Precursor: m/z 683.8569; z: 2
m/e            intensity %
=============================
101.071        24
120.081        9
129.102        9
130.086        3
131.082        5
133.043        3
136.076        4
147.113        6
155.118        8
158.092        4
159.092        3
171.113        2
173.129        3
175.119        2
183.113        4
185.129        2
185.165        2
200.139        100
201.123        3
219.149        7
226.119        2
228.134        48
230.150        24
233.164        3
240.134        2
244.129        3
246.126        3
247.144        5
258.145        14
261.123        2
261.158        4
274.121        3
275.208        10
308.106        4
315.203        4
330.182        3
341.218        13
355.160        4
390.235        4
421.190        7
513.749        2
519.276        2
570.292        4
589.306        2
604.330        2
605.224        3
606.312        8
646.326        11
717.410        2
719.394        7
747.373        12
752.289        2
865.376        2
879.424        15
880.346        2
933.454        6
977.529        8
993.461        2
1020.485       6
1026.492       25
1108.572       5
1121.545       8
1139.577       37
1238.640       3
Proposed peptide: [Carbamidomethyl]-AVLFC[Carbamidomethyl]LSEDKK (moderate, 80%)
Neutral mass: 1365.699 Da
Marked peaks: [(147.113, "y(1)"), (275.208, "y(2)"), (390.235, "y(3)"), (519.276, "y(4)"), (606.312, "y(5)"), (719.394, "y(6)"), (879.424, "y(7)"), (1026.492, "y(8)"), (513.749, "y(8)²⁺"), (1139.577, "y(9)"), (570.292, "y(9)²⁺"), (1238.640, "y(10)"), (228.134, "b(2)"), (341.218, "b(3)"), (129.102, "y(1)-H2O"), (130.086, "y(1)-NH3"), (101.071, "a(1)"), (200.139, "a(2)"), (173.129, "int. LS-CO"), (183.113, "int. LS-H2O"), (201.123, "int. LS"), (233.164, "int. LF-CO"), (244.129, "int. DK"), (246.126, "int. C[Carbamidomethyl]L-CO"), (261.158, "int. LF"), (274.121, "int. C[Carbamidomethyl]L"), (308.106, "int. FC[Carbamidomethyl]"), (421.190, "int. LFC[Carbamidomethyl]"), (120.081, "Imm-F"), (133.043, "Imm-C(cam)")]

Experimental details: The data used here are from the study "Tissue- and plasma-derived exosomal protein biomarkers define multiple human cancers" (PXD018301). The study's record names Homo sapiens and Mus musculus. Experimental condition: strain: 4T1 (breast cancer cell line); material: exosomes from cell culture supernatant; extract: sequential ultracentrifugation, tryptic digest. Digestion enzyme: trypsin. Fragmentation was done with HCD.